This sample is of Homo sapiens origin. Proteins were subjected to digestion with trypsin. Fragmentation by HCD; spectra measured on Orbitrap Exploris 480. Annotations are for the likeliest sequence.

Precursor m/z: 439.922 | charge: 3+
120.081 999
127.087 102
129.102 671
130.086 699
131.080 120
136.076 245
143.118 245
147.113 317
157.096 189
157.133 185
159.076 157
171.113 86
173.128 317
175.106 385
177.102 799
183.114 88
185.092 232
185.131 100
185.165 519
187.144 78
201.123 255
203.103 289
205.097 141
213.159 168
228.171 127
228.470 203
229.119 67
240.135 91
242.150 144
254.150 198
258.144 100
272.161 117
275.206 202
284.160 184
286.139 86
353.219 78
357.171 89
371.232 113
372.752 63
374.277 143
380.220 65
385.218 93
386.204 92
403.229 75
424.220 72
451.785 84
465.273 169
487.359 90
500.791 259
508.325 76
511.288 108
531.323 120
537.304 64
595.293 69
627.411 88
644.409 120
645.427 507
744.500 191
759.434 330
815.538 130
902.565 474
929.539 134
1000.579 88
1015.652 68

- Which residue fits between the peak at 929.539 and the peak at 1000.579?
  The residue mass of alanine (A) is 71.037, which matches the gap of 71.040.

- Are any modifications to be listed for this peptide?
  No modifications to list.

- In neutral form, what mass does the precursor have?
  Taking the proton mass 1.00728 off the m/z and then multiplying by 3 gives 1316.744 Da.

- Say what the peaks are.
  147.113 [y1], 403.229 [y3], 531.323 [y4], 644.409 [y5], 759.434 [y6], 380.220 [y6^2], 929.539 [y8], 465.273 [y8^2], 1000.579 [y9], 500.791 [y9^2], 205.097 [b2], 129.102 [y1-H2O], 130.086 [y1-NH3], 258.144 [y2-NH3], 385.218 [y3-H2O], 386.204 [y3-NH3], 177.102 [a2], 242.150 [int IAG], 286.139 [int GID], 120.081 [imm F]

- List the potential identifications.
  GFIAGIDLKQQK (confidence 0.99)
Probably co-isolated: TTVISAVGTIVKK (3+, m/z 439.61): 203.103 [b2], 275.206 [y2], 374.277 [y3], 487.359 [y4], 645.427 [y6], 744.500 [y7], 815.538 [y8], 902.565 [y9], 1015.652 [y10]